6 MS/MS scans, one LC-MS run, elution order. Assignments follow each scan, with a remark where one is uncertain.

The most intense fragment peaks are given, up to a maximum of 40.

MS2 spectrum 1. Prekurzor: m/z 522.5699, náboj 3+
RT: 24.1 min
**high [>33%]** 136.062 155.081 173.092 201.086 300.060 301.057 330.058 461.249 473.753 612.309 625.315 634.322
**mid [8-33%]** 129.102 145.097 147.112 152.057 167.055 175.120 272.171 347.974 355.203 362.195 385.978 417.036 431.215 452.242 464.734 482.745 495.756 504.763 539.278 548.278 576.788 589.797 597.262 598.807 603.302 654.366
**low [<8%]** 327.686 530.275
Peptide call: AEATSSPTS(ph)PERPR (85%)
Elemental formula: C60H101N20O27P
Explained intensity: 39%
Bonds covered: 5 of 13
Termini: one end was not made by the enzyme
Peaks accounted for: 173.092 -> a2; 201.086 -> b2; 634.322 -> y12-H3PO4²⁺; 461.249 -> y8-H3PO4²⁺; 272.171 -> y2; 598.807 -> y11-H3PO4²⁺; 548.278 -> y10-H3PO4²⁺; 654.366 -> y5; 504.763 -> y9-H3PO4²⁺; 597.262 -> y10²⁺; 362.195 -> y6-H3PO4²⁺; 175.120 -> y1; 327.686 -> y5²⁺

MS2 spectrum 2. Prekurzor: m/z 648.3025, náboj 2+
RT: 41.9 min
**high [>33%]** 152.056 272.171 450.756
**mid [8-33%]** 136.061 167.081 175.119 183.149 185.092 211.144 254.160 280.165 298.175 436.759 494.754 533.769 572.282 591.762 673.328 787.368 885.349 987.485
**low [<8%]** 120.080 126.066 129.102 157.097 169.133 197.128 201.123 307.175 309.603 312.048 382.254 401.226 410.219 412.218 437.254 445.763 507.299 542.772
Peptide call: LPSLNTGSSS(ph)PR (85%); LPSLNTGS(ph)SSPR (10%); LPSLNTGSS(ph)SPR (5%)
Elemental formula: C50H87N16O22P
Explained intensity: 62%
Bonds covered: 6 of 11
Termini: one end was not made by the enzyme
Peaks accounted for, taking the likeliest candidate: 272.171 -> y2; 987.485 -> y10-H3PO4; 298.175 -> b3; 787.368 -> y8-H3PO4; 185.092 -> int PS; 280.165 -> b3-H2O; 211.144 -> b2; 183.149 -> a2; 175.119 -> y1; 591.762 -> y11²⁺; 885.349 -> y8; 673.328 -> y7-H3PO4; 167.081 -> int PS-H2O; 254.160 -> y2-H2O; 572.282 -> y6-H3PO4; 412.218 -> int PSLN; 542.772 -> y11-H3PO4²⁺; 201.123 -> int SL; 157.097 -> int PS-CO

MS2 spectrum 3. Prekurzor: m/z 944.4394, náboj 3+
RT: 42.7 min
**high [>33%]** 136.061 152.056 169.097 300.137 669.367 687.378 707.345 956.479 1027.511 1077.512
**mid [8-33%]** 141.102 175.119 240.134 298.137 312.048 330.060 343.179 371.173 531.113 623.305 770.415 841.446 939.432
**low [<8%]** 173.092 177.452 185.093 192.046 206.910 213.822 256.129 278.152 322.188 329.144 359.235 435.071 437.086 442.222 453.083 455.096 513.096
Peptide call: PAMAPGSSHLGAPASTTTAADAT(ph)PSGSLAR (60%); PAMAPGSSHLGAPASTTTAADATPS(ph)GSLAR (20%); PAMAPGSSHLGAPASTTTAADATPSGS(ph)LAR (10%)
Peaks accounted for, taking the likeliest candidate: 687.378 -> y7; 169.097 -> b2; 669.367 -> y7-H2O; 300.137 -> b3; 1077.512 -> b12; 1027.511 -> y11-H3PO4; 956.479 -> y10-H3PO4; 371.173 -> b4; 841.446 -> y9-H3PO4; 770.415 -> y8-H3PO4; 939.432 -> y9; 141.102 -> a2; 343.179 -> a4; 240.134 -> int APA; 623.305 -> b14²⁺; 175.119 -> y1; 329.144 -> int PGSS; 185.093 -> int PS; 256.129 -> int PAS; 359.235 -> y3; 173.092 -> int TA

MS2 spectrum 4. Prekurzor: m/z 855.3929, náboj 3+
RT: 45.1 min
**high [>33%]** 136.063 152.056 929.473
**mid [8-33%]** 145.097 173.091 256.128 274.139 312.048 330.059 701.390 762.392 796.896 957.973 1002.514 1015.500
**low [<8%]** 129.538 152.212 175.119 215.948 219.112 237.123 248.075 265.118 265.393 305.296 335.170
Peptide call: TATYNGPPAS(ph)PSLSHEATPLSQTR via the M+1 peak (75%); TATY(ph)N(deam)GPPASPSLSHEATPLSQTR (5%)
Peaks accounted for, taking the likeliest candidate: 929.473 -> y18-H3PO4²⁺; 701.390 -> y6; 796.896 -> y15-H3PO4²⁺; 957.973 -> y19-H3PO4²⁺; 256.128 -> b3-H2O; 145.097 -> a2; 173.091 -> b2; 274.139 -> b3; 762.392 -> y14²⁺; 1002.514 -> y9; 175.119 -> y1; 237.123 -> y4-H2O²⁺; 265.118 -> int TY

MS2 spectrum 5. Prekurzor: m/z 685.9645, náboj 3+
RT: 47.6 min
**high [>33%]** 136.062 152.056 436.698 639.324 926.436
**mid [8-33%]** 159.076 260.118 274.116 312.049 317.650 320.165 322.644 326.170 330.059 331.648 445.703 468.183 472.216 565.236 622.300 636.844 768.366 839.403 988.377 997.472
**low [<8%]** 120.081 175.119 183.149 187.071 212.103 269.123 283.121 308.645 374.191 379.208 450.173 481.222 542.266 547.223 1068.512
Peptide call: HSSSS(ph)PPIDAASAEPYGFR (60%); HS(ph)SSSPPIDAASAEPYGFR (15%); HSSS(ph)SPPIDAASAEPYGFR (15%); HSS(ph)SSPPIDAASAEPYGFR (10%)
Peaks accounted for, taking the likeliest candidate: 639.324 -> y5; 926.436 -> y8; 445.703 -> b9-H3PO4²⁺; 768.366 -> y6; 839.403 -> y7; 468.183 -> b5-H3PO4; 988.377 -> b9; 997.472 -> y9; 565.236 -> b6-H3PO4; 159.076 -> int AS; 331.648 -> b7-H3PO4²⁺; 320.165 -> y5²⁺; 326.170 -> int PID; 622.300 -> y5-NH3; 175.119 -> y1; 542.266 -> y4; 379.208 -> y3; 283.121 -> b6-H3PO4²⁺; 187.071 -> int DA; 1068.512 -> y10; 481.222 -> b10-H3PO4²⁺; 120.081 -> F immonium

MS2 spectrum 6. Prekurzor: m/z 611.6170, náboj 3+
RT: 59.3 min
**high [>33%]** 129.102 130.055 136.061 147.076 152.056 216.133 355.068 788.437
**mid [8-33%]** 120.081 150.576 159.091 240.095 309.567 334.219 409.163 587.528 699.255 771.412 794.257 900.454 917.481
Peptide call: SKT(ph)FDWAEFRPIQQ (60%); S(ph)KTFDWAEFRPIQQ (25%)
Peaks accounted for, taking the likeliest candidate: 216.133 -> b2; 788.437 -> y6; 147.076 -> y1; 771.412 -> y6-NH3; 917.481 -> y7; 900.454 -> y7-NH3; 159.091 -> W immonium; 120.081 -> F immonium

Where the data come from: Organism of origin: Homo sapiens. Experimental condition: material: cancer cell line. Enzymatic digestion was performed using trypsin. MS/MS acquired on Q Exactive Plus.